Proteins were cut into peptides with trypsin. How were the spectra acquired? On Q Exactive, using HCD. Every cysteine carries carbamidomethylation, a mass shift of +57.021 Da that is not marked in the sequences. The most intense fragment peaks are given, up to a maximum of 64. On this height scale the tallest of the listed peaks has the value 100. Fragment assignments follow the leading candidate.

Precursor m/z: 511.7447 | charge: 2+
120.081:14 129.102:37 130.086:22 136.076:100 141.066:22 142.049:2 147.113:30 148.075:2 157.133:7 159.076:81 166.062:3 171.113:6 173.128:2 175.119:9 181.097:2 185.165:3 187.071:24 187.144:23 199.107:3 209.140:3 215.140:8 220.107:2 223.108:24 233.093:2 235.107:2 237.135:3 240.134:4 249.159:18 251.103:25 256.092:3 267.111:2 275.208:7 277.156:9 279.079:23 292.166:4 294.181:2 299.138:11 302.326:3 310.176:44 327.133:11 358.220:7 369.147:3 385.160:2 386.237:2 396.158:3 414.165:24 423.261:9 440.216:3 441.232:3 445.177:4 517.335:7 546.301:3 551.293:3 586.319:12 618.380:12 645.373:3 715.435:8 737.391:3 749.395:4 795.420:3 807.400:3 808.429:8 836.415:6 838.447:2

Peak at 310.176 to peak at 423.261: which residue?
The two peaks differ by 113.085; this matches leucine or isoleucine (L/I), residue mass 113.084.

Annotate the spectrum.
129.102 y1-H2O
130.086 y1-NH3
136.076 Y immonium
147.113 y1
159.076 a2
187.071 b2
223.108 internal SY-CO
233.093 internal SY-H2O
249.159 internal YI-CO
251.103 internal SY
256.092 b3-H2O
277.156 internal YI
292.166 y2-H2O
299.138 internal YY-CO
310.176 y2
327.133 internal YY
396.158 internal SYY-H2O
414.165 internal SYY
423.261 y3
440.216 internal YYI
586.319 y4
749.395 y5
836.415 y6

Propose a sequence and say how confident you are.
DASYYIYK (confident, 99%)

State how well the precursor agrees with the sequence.
Calculation gives m/z 511.7451, hence an error of -0.8 ppm.

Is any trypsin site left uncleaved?
None.

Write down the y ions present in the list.
y1, y2, y3, y4, y5 and y6.